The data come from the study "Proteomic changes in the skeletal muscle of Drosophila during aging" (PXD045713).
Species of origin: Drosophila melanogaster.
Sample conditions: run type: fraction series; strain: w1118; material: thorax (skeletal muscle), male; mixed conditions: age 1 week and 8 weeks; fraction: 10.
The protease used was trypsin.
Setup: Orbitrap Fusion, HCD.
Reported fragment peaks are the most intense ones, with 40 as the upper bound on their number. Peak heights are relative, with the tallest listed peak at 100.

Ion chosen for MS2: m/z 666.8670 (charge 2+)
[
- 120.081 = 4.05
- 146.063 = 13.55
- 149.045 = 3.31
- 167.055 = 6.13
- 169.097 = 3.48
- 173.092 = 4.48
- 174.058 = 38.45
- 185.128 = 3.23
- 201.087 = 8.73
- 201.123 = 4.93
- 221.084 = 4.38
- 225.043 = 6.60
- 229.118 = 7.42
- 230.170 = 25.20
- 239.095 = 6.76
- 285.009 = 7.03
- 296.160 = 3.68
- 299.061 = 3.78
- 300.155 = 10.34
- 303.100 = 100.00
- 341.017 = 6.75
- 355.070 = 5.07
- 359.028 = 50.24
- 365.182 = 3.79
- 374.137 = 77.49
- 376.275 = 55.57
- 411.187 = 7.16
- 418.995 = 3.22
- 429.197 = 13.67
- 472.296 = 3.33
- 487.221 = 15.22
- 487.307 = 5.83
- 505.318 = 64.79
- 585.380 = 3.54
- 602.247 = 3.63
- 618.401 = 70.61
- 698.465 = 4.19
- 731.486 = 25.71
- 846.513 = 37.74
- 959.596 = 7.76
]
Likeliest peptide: (+42.01)-MEALDILEK(+229.16)
Estimated confidence: high, 99%
PTMs: acetylation on the N-terminus and a TMT 6/10/11-plex tag on K9
Calculated monoisotopic mass: 1331.7209 Da
Error: -1.1 ppm
Explained intensity: 81%
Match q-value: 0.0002
Precursor neutral mass: 1331.719 Da
Order not shown by the fragments: none
Fragment ions:
146.06 → a(1)
173.09 → internal EA-CO
174.06 → b(1)
185.13 → internal AL
201.09 → internal EA
201.12 → internal LD-CO
229.12 → internal LD
230.17 → cleaved tag
300.16 → internal ALD
303.10 → b(2)
374.14 → b(3)
376.28 → y(1)
429.20 → internal EALD
487.22 → b(4)
487.31 → y(2)-H2O
505.32 → y(2)
602.25 → b(5)
618.40 → y(3)
731.49 → y(4)
846.51 → y(5)
959.60 → y(6)